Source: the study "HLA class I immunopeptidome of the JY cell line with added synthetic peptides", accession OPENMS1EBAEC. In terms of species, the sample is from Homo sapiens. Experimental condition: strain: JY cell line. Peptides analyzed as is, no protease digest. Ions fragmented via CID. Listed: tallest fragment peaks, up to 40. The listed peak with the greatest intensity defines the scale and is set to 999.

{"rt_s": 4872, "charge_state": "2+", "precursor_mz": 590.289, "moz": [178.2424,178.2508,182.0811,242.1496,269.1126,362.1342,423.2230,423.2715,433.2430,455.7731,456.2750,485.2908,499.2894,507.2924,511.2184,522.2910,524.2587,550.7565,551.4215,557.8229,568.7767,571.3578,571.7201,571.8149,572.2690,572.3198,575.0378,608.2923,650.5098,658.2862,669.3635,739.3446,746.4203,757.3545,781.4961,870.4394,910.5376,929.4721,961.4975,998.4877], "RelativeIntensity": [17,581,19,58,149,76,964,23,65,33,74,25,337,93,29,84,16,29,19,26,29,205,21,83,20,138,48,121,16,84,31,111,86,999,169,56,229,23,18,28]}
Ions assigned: 757.3545 -> b6; 423.2230 -> y3; 739.3446 -> b6-H2O; 522.2910 -> y4; 658.2862 -> b5; 242.1496 -> IQ internal; 870.4394 -> b7; 669.3635 -> y5; 511.2184 -> b4; 998.4877 -> b8; 929.4721 -> y7; 182.0811 -> y1
Possible peptides:
  SYPYFVIQY (0.99)
Modifications: none
Calculated monoisotopic mass: 1178.5648 Da
Explained intensity: 48%
Protein match: Protein mono-ADP-ribosyltransferase TIPARP (TIPARP, Q7Z3E1)
Protein positions: 640-648